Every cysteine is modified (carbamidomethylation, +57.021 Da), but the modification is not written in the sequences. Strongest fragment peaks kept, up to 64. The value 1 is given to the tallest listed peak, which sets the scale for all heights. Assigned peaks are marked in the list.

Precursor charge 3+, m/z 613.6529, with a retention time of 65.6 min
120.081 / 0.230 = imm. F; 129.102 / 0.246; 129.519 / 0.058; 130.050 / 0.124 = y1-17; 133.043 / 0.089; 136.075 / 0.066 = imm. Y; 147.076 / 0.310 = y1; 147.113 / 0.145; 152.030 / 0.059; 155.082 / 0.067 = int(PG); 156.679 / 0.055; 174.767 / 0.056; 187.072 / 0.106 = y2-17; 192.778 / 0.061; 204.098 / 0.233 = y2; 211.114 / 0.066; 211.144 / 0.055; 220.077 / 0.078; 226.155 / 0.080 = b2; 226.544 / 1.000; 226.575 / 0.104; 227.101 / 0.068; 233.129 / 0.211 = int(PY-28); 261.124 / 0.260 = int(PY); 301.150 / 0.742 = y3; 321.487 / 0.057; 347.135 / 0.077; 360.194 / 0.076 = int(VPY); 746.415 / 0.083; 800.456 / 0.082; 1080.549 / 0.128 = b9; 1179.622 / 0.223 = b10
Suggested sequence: KPHLIFNDDVPYVPGQ
Confidence: fairly high
Modified residues: none
Elemental formula: C86H127N21O24
Theoretical neutral mass: 1837.9363 Da
Precursor error: +0.3 ppm
Matched intensity: 54%
Cleavages seen: 6 of 15
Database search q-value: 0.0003
Protein: Glycoside hydrolase family 125 protein (FOMPIDRAFT_160163, S8EEV8)
Protein positions: 489-504
Observed mass: 1837.937 Da
Residues the ladder does not order: K1-P2, H3-D9, P11-V13

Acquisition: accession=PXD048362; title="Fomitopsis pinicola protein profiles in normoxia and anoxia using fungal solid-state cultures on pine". The specimen is from Fomitopsis pinicola. Proteins run briefly into SDS-PAGE, excised as a single band, trypsin digested; peptides analysed by LC-MS/MS on an Orbitrap (Q-Exactive HF / Exploris 480). enzyme=trypsin. What were the spectra measured on? Orbitrap Exploris 480.